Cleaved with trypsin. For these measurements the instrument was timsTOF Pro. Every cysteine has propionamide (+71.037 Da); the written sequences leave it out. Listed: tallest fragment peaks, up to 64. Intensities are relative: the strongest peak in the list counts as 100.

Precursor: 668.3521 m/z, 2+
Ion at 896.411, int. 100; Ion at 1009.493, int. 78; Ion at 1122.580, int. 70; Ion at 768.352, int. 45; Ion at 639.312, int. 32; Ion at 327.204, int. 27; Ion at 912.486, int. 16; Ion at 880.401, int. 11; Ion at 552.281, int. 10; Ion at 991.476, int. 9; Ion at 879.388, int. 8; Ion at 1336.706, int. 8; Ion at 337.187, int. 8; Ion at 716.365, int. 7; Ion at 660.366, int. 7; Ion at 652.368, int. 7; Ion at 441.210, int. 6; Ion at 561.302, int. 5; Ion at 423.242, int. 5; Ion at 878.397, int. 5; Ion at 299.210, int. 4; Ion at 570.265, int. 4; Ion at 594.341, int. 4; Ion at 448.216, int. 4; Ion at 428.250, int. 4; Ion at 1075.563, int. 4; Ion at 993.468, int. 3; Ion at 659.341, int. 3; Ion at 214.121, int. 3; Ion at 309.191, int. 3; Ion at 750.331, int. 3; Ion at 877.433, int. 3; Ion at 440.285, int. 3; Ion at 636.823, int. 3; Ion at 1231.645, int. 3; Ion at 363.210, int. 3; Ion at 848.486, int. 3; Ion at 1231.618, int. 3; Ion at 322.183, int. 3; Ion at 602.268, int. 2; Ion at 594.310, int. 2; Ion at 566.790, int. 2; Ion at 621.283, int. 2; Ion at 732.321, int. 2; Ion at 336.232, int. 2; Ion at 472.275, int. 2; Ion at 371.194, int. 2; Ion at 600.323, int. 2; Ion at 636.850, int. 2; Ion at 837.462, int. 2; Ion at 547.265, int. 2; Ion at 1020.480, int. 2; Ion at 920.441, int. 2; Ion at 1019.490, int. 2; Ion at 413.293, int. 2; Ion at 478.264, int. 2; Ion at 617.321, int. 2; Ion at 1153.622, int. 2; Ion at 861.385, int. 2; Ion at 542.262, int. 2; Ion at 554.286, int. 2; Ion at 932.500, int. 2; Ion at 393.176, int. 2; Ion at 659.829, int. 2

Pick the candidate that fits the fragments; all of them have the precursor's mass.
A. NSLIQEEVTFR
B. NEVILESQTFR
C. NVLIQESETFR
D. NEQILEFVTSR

Candidate C.

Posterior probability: 99%
Annotation: 214.121 (b2), 299.210 (a3), 309.191 (b3-H2O), 322.183 (y2), 327.204 (b3), 371.194 (int. IQE), 423.242 (y3), 440.285 (b4), 552.281 (y4), 639.312 (y5), 659.341 (p-H2O++), 659.829 (p-NH3++), 750.331 (y6-H2O), 768.352 (y6), 878.397 (y7-H2O), 879.388 (y7-NH3), 896.411 (y7), 991.476 (y8-H2O), 1009.493 (y8), 1122.580 (y9)